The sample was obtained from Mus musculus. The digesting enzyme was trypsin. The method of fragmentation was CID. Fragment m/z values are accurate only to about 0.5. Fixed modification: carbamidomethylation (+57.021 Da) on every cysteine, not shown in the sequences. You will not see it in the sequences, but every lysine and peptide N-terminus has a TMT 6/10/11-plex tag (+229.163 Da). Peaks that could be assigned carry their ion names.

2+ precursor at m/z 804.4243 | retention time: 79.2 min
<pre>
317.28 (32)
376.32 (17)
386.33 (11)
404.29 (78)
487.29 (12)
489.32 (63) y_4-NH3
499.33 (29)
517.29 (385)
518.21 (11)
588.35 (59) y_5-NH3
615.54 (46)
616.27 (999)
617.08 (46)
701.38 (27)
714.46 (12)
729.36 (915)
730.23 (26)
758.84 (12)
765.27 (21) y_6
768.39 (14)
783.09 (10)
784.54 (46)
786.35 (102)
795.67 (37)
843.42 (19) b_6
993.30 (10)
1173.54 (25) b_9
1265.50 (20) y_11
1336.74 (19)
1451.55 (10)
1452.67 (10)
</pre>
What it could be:
  LNSAVECVAYPR (strong, 90%)
PTMs: only the fixed ones; Elemental formula: C67[13C]4H115N18[15N]O21S; Explained intensity: 7%; Backbone bonds with an ion: 3 of 11; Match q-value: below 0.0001; Protein match: Adenylyltransferase and sulfurtransferase MOCS3 (Mocs3, A2BDX3); Residues: 148-159